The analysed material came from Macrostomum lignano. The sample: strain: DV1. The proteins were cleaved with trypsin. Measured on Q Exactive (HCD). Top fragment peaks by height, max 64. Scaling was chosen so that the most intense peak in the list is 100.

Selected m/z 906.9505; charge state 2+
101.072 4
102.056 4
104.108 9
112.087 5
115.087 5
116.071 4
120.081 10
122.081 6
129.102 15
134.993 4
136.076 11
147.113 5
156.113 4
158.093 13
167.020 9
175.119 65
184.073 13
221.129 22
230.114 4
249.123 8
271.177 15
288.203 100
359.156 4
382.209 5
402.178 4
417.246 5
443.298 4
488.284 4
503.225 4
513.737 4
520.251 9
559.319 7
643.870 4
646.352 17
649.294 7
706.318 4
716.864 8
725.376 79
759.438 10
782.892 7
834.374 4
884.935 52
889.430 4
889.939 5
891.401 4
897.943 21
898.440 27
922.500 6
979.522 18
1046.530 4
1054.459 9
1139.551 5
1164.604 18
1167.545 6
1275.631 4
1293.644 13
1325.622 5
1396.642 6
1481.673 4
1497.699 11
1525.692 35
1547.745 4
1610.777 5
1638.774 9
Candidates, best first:
1. TFDREGQGYISAAELR, 99%
Modified residues: none
Intensity explained: 80%
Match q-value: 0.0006
Neutral mass: 1811.886 Da
Fragment assignments: 101.072 is immonium Q, 102.056 is immonium E, 112.087 is immonium R-NH3, 120.081 is immonium F, 136.076 is immonium Y, 158.093 is y1-NH3, 175.119 is y1, 221.129 is a2, 230.114 is internal SAA, 249.123 is b2, 271.177 is y2-NH3, 288.203 is y2, 359.156 is internal SAAE, 417.246 is y3, 488.284 is y4, 503.225 is b4-NH3, 520.251 is b4, 559.319 is y5, 646.352 is y6, 649.294 is b5, 706.318 is b6, 716.864 is y13-NH3^2, 725.376 is y13^2, 759.438 is y7, 782.892 is y14^2, 834.374 is b7, 891.401 is b8, 897.943 is p-H2O^2, 898.440 is p-NH3^2, 922.500 is y8, 979.522 is y9, 1054.459 is b9, 1139.551 is a10, 1164.604 is y11, 1167.545 is b10, 1275.631 is y12-H2O, 1293.644 is y12, 1325.622 is b12, 1396.642 is b13, 1497.699 is a14, 1525.692 is b14, 1547.745 is y14-NH3, 1610.777 is a15, 1638.774 is b15